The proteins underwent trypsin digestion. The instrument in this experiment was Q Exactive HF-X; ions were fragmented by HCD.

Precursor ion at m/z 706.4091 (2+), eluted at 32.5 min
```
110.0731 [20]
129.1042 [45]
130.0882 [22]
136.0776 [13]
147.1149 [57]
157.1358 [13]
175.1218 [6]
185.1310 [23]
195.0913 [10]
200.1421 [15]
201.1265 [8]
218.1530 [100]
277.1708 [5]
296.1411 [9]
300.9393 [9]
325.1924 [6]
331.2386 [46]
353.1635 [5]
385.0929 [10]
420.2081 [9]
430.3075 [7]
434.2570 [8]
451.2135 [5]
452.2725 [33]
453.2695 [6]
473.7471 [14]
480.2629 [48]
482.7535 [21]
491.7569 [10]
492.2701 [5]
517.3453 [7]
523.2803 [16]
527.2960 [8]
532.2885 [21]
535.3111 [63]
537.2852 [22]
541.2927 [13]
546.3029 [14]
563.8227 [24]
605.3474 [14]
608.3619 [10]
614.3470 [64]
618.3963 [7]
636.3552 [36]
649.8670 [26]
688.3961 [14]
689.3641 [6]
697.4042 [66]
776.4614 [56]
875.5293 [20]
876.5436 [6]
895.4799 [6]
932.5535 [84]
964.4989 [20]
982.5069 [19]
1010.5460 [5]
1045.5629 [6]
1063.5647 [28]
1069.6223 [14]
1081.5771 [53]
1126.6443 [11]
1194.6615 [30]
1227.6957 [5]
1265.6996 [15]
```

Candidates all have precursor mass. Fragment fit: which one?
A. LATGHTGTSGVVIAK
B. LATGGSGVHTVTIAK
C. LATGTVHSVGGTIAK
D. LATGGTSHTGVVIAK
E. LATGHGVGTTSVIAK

E fits best.

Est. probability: 99%
Assignments:
m/z 147.1149: y1
m/z 218.1530: y2
m/z 331.2386: y3
m/z 430.3075: y4
m/z 517.3453: y5
m/z 618.3963: y6
m/z 776.4614: y8
m/z 875.5293: y9
m/z 932.5535: y10
m/z 1069.6223: y11
m/z 535.3111: y11++
m/z 1126.6443: y12
m/z 563.8227: y12++
m/z 1227.6957: y13
m/z 614.3470: y13++
m/z 649.8670: y14++
m/z 185.1310: b2
m/z 480.2629: b5
m/z 537.2852: b6
m/z 636.3552: b7
m/z 895.4799: b10
m/z 982.5069: b11
m/z 491.7569: b11++
m/z 1081.5771: b12
m/z 541.2927: b12++
m/z 1194.6615: b13
m/z 1265.6996: b14
m/z 129.1042: y1-H2O
m/z 130.0882: y1-NH3
m/z 200.1421: y2-H2O
m/z 201.1265: y2-NH3
m/z 325.1924: b4-H2O
m/z 964.4989: b11-H2O
m/z 482.7535: b11-H2O++
m/z 1063.5647: b12-H2O
m/z 532.2885: b12-H2O++
m/z 157.1358: a2
m/z 608.3619: a7
m/z 697.4042: precursor-H2O++
m/z 195.0913: int. GH
m/z 296.1411: int. TGH
m/z 353.1635: int. TGHG
m/z 110.0731: immonium H